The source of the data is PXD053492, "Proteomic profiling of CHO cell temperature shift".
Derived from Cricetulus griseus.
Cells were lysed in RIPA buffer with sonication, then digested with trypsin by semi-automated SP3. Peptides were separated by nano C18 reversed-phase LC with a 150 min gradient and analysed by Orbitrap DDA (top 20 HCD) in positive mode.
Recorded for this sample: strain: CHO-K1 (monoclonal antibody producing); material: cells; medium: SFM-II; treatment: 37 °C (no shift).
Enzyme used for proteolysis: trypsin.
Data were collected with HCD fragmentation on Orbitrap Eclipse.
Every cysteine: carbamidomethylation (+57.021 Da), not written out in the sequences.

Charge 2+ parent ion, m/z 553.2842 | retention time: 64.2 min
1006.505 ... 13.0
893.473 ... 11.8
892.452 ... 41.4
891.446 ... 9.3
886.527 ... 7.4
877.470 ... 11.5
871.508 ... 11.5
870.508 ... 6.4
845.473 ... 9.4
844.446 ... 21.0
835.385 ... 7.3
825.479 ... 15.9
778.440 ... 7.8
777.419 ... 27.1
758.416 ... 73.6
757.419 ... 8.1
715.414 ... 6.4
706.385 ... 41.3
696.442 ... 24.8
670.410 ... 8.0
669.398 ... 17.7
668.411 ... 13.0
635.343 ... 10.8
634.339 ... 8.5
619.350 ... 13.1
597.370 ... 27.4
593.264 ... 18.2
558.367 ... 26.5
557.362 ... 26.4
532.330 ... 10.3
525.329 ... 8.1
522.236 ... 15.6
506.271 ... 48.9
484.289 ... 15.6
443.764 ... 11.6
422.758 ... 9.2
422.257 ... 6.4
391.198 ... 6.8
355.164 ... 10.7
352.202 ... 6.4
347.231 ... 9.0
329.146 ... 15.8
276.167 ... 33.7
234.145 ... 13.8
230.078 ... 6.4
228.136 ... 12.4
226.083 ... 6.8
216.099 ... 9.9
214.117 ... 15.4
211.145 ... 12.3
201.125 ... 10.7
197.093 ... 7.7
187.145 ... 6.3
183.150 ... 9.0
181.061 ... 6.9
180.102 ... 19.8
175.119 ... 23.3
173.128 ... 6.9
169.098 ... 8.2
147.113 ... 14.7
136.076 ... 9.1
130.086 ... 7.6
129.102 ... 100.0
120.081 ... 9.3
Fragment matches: 175.119 (y1) | 506.271 (y4) | 619.350 (y5) | 706.385 (y6) | 777.419 (y7) | 892.452 (y8) | 1006.505 (y9) | 214.117 (b2) | 329.146 (b3) | 197.093 (b2-NH3) | 120.081 (immonium F)
Rank 1: VNDASLPSFR
Confidence: 0.99
Modified residues: none
Calculated mass: 1104.5564 Da
Explained intensity: 24%
Bond coverage: 7 of 9
Observed mass: 1104.554 Da
Probably mixed in: IRVDIVENQAMDTR, charge 3, m/z 553.95; its peaks: 276.167 (y2) | 484.289 (b4) | 522.236 (y4) | 597.370 (b5) | 696.442 (b6) | 825.479 (b7)